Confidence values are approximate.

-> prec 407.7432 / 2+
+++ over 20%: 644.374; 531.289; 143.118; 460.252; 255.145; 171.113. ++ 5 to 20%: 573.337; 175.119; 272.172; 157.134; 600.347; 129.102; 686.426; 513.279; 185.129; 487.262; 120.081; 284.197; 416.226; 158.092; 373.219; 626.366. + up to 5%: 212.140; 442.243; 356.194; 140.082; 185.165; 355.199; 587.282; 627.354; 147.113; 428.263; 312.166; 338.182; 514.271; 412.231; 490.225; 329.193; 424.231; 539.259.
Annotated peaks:
y6: 644.374
y5: 531.289
a2: 143.118
y4: 460.252
y2-NH3: 255.145
b2: 171.113
y1: 175.119
y2: 272.172
int LA-CO: 157.134
y5-H2O: 513.279
int LA: 185.129
b3: 284.197
y1-NH3: 158.092
y3: 373.219
y6-H2O: 626.366
y4-H2O: 442.243
y3-NH3: 356.194
Suggested sequence: AVLASTPR, high
PTMs: none
Theoretical neutral mass: 813.4709 Da
Intensity explained: 79%
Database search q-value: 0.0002
Observed mass: 813.472 Da
Order taken from the database: A1-V2

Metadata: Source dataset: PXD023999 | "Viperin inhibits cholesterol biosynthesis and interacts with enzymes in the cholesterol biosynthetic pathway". Sampled organism(s): Homo sapiens. The study asks how the antiviral protein viperin affects cholesterol biosynthesis and which proteins it binds. FLAG-tagged viperin or empty vector was expressed in HEK293T cells, and anti-FLAG immunoprecipitates were analysed by label-free proteomics in triplicate to define the viperin interactome. The sample: strain: HEK293T; material: cells; genotype: 3x-FLAG-viperin overexpression; treatment: anti-FLAG pull-down; extract: anti-FLAG immunoprecipitation. Proteins were cut into peptides with trypsin. Instrument: Orbitrap Fusion, HCD.